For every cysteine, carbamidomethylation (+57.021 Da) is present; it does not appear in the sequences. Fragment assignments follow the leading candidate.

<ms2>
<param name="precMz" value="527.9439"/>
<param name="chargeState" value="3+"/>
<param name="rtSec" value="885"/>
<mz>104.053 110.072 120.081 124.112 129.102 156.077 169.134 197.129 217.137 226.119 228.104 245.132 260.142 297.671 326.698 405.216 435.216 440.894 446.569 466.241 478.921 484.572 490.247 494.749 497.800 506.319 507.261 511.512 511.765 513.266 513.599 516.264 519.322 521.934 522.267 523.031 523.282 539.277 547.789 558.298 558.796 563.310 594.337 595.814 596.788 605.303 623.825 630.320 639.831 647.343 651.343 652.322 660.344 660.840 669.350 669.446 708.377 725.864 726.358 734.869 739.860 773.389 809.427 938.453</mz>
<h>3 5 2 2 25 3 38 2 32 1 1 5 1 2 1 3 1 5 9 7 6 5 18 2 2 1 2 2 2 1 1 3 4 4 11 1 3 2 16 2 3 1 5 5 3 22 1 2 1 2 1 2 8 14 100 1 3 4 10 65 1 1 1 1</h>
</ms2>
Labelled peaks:
466.241  y4
594.337  y5 +K
297.671  y5²⁺
708.377  y6 +N
809.427  y7 +T
405.216  y7²⁺
547.789  y9²⁺ +RE
605.303  y10²⁺ +D
669.350  y11²⁺ +K
446.569  y11³⁺
734.869  y12²⁺ +M
490.247  y12³⁺
245.132  b2 +LM
494.749  b8²⁺
558.796  b9²⁺ +K
539.277  y9-NH3²⁺
596.788  y10-NH3²⁺
660.344  y11-H2O²⁺
660.840  y11-NH3²⁺
725.864  y12-H2O²⁺
726.358  y12-NH3²⁺
217.137  a2
522.267  parent-NH3³⁺
260.142  internal-MK
104.053  immonium M
120.081  immonium F
ID: LMKDRETNKSRGF - almost certain, 99%
Mods: none
Elemental formula: C66H112N22O21S
Calculated monoisotopic mass: 1580.8093 Da
Intensity explained: 71%
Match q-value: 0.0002
Neutral mass: 1580.810 Da
Residues the ladder does not order: R5-E6, S10-F13

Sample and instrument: The sample comes from Homo sapiens. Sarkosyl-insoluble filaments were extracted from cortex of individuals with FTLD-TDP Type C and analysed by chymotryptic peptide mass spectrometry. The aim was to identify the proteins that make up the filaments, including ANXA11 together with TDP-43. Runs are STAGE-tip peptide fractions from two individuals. Conditions of this sample: material: prefrontal cortex, sarkosyl-insoluble filament extract; clinical group: FTLD-TDP type C; extract: sarkosyl-insoluble, chymotrypsin digest; fraction: 3. The digest was prepared with chymotrypsin. Instrument: Q Exactive Plus, HCD.